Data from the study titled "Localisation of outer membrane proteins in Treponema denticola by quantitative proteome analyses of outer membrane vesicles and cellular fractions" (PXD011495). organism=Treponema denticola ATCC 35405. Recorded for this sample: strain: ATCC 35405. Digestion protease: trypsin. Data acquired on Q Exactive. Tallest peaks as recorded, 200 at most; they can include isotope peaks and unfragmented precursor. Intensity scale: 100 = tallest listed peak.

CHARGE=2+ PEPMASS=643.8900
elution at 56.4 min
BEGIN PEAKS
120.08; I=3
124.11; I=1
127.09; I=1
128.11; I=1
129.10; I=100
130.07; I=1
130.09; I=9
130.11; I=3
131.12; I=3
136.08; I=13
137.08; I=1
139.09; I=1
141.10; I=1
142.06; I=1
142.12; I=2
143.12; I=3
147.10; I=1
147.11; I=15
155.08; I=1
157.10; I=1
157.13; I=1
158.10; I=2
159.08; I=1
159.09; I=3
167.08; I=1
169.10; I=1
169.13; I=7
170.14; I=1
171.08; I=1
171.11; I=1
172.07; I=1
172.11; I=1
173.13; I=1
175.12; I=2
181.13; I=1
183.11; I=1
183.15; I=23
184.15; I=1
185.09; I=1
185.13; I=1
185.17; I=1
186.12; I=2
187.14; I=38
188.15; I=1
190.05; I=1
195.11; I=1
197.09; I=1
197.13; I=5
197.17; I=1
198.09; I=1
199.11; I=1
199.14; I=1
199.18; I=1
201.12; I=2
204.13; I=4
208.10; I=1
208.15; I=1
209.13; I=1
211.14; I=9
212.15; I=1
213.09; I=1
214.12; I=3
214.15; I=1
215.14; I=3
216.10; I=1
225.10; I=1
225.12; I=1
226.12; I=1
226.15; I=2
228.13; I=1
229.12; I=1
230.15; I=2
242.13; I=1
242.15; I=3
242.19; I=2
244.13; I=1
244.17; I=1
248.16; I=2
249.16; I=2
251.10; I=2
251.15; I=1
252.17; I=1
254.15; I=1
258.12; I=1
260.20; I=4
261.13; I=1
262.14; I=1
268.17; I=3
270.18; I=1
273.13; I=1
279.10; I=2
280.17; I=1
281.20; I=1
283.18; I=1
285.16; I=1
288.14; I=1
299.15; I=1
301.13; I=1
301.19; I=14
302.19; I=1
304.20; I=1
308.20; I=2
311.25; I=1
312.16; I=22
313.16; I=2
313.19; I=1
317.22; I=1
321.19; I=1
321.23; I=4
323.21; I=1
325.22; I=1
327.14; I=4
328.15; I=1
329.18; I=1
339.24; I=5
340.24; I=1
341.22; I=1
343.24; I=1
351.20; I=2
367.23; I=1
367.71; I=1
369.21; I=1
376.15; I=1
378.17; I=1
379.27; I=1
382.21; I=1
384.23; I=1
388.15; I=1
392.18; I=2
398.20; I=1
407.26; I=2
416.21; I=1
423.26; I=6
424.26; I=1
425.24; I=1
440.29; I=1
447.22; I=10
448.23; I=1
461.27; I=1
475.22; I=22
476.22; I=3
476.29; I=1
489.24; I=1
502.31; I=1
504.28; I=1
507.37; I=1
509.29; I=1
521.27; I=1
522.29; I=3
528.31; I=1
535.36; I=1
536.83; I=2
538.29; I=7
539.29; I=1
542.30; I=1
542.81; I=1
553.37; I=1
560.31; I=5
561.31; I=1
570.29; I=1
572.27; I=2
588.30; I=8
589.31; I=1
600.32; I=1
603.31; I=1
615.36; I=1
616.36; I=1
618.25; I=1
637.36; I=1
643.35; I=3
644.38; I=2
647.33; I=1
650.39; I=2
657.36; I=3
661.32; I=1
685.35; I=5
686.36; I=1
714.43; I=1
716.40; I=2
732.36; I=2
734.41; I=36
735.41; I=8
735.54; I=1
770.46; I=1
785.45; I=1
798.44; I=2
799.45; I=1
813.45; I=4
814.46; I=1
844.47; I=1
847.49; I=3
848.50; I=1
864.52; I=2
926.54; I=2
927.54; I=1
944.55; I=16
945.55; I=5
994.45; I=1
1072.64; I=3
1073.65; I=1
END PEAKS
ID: TIKPIPVDYIK - 99%
Calculated monoisotopic mass: 1285.7646 Da
Precursor error: +0.7 ppm
Explained intensity: 64%
From protein: 5'-nucleotidase family protein (TDE_2257, Q73KG1)
Protein's organism: Treponema denticola
Measured neutral mass: 1285.765 Da
Order not fixed by the main ion series: T1-I2
Ions assigned:
y1	147.11
y2	260.20
y3	423.26
y4	538.29
y5	637.36
y6	734.41
y6++	367.71
y7	847.49
y8	944.55
y9	1072.64
y9++	536.83
b2	215.14
b3	343.24
b4	440.29
b5	553.37
b8	864.52
y1-H2O	129.10
y1-NH3	130.09
y2-H2O	242.19
y4-NH3	521.27
y6-H2O	716.40
y8-H2O	926.54
y9-NH3++	528.31
b2-H2O	197.13
b3-H2O	325.22
b5-H2O	535.36
a2	187.14
int(PIP)	308.20
int(PVD)	312.16
int(IKP)	339.24
int(VDY)	378.17
int(DYI)	392.18
int(PIPV)	407.26
int(IPVD)	425.24
int(PVDY)	475.22
int(PIPVD)	522.29
int(PVDYI)	588.30
int(PIPVDY)	685.35
imm(Y)	136.08
y1-H2O M+1	130.11
imm(Y) M+1	137.08
a2 M+1	188.15
int(PVD) M+1	313.16
int(IKP) M+1	340.24
y3 M+1	424.26
int(PVDY) M+1	476.22
y4 M+1	539.29
int(PVDYI) M+1	589.31
int(PIPVDY) M+1	686.36
y6 M+1	735.41
y7 M+1	848.50
y8 M+1	945.55
y9 M+1	1073.65